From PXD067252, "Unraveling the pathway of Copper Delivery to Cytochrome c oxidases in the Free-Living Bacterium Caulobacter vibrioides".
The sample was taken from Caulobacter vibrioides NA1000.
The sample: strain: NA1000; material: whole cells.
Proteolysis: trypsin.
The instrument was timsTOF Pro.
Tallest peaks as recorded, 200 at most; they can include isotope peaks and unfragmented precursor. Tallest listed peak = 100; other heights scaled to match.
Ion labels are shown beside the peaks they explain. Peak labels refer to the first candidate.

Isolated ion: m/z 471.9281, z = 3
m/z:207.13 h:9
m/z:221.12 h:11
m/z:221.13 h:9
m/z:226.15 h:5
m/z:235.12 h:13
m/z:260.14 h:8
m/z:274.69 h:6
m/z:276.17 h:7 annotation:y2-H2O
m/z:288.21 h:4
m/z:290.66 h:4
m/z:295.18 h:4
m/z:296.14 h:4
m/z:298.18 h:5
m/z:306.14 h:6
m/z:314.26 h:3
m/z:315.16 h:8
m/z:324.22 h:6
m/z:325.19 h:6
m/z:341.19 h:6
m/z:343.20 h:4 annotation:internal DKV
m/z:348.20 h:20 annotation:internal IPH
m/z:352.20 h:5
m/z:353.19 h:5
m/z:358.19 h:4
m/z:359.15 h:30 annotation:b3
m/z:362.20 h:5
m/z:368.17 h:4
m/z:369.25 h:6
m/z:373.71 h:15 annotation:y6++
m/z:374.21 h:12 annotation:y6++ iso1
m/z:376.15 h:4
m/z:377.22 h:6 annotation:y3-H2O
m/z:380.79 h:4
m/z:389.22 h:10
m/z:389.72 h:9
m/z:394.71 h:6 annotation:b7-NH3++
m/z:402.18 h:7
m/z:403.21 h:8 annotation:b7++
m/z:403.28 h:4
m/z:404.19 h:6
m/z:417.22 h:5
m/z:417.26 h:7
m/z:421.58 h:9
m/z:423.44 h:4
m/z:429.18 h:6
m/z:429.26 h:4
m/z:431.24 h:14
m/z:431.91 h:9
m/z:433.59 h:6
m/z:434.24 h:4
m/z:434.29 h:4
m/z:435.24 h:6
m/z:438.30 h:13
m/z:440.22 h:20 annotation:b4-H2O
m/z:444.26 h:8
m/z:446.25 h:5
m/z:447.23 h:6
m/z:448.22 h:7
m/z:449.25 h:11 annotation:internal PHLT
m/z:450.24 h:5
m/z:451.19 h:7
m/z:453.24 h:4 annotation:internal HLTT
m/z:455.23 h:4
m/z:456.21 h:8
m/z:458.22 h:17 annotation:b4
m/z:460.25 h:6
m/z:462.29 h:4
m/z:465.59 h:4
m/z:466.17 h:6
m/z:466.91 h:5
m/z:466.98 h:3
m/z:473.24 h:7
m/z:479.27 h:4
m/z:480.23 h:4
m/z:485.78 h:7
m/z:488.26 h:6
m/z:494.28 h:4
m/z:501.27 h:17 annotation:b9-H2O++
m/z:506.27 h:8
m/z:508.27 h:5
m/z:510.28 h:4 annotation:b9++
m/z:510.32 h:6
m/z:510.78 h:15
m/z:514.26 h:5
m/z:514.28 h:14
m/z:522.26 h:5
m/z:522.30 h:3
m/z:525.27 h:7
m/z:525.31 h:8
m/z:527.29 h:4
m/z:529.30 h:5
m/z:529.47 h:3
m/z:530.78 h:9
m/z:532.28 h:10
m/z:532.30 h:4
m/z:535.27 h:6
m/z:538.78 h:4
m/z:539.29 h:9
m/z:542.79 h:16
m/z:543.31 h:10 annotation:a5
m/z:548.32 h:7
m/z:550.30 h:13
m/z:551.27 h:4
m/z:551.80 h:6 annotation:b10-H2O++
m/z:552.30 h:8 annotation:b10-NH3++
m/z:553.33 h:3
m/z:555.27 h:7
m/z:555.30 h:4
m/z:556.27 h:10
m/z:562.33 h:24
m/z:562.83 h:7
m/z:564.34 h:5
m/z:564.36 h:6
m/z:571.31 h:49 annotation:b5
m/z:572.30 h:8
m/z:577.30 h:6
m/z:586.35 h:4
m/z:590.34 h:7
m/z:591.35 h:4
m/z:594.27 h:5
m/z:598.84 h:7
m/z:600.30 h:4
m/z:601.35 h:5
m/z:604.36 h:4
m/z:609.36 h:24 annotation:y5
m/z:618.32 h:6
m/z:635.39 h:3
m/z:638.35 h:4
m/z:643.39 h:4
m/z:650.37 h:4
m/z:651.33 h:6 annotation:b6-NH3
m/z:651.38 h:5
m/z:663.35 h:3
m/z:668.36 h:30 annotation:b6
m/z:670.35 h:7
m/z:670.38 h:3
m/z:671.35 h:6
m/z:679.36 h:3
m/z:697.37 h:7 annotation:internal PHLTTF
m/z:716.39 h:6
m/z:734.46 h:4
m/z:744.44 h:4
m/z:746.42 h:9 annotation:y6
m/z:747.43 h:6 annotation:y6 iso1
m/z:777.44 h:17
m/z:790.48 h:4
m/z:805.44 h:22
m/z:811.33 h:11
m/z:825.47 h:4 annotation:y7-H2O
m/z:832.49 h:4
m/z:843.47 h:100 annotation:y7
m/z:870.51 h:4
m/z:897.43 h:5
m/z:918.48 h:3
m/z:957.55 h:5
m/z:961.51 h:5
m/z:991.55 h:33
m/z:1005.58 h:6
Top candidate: DDKVIPHLTTFK
ID confidence: more likely than not